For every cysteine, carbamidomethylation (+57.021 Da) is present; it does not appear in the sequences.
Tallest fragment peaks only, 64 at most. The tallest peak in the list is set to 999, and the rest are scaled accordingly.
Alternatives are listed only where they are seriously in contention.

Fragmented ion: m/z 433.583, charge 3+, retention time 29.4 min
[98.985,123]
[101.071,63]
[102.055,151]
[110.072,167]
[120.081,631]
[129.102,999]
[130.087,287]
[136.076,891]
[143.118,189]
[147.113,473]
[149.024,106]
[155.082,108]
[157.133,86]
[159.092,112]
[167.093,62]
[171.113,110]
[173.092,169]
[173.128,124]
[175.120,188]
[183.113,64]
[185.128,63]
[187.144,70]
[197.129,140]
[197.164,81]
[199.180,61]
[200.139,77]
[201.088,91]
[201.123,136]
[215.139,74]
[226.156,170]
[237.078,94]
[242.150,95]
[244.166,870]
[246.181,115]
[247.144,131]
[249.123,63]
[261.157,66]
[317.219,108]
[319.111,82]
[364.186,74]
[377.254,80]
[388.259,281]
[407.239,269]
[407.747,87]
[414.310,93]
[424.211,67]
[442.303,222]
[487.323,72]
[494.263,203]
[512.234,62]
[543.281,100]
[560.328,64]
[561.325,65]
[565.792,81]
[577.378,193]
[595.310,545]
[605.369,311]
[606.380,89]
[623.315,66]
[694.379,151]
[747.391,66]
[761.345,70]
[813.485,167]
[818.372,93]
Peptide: KISLYVTSYPK, probability 99%
Mods: none | Elemental formula: C62H99N13O17 | Calculated mass: 1297.7282 Da | Bonds covered: 6 of 10 | Stretches of unproven order: K1-L4, S8-Y9
Labelled peaks: 147.113 -> y1 | 244.166 -> y2 | 494.263 -> y4 | 595.310 -> y5 | 694.379 -> y6 | 442.303 -> b4 | 605.369 -> b5 | 129.102 -> y1-H2O | 130.087 -> y1-NH3 | 226.156 -> y2-H2O | 414.310 -> a4 | 364.186 -> internal SLY | 136.076 -> immonium Y

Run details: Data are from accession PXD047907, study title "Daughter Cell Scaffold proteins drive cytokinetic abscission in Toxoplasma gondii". Sample organism: Toxoplasma gondii GT1. The study characterises Daughter Cell Scaffold proteins (DCS1, DCS2, PP2A-B2/DCS3) needed for cytokinetic abscission in Toxoplasma gondii tachyzoites. HA-tagged auxin-degradable strains and the parental Tir1 strain were used in anti-HA co-immunoprecipitations, with input and bound fractions analysed by mass spectrometry to find interacting partners. The sample: material: tachyzoites. The digest was prepared with trypsin. Instrument for these spectra: Q Exactive.